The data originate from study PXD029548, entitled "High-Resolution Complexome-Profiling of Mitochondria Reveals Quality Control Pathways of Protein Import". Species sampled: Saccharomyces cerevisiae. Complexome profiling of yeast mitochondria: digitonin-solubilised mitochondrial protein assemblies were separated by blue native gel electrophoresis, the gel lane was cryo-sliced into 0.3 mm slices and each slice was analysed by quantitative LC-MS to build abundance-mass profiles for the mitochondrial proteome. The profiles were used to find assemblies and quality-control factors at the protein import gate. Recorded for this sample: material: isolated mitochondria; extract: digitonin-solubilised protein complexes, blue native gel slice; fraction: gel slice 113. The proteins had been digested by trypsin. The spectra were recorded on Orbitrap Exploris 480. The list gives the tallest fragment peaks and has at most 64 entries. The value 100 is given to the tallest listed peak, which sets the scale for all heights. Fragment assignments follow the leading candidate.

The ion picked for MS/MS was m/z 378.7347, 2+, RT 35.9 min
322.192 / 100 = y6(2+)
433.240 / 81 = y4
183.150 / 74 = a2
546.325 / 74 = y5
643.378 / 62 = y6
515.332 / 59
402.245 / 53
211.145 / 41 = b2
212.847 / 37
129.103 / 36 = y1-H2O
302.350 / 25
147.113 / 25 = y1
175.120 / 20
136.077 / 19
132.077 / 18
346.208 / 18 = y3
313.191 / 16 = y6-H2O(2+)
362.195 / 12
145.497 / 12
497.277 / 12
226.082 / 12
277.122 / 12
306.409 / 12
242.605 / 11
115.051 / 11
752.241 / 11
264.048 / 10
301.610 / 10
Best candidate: LPLSAQK (98%)
Formula: C34H61N9O10 | Matched intensity: 60% | Bonds covered: 5 of 6 | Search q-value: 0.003 | Protein match: Mitochondrial inner membrane i-AAA protease supercomplex subunit MGR3 (MGR3, Q04472) | Residues: 104-110 | Taxon: Saccharomyces cerevisiae | Precursor neutral mass: 755.455 Da | Residues the ladder does not order: A5-Q6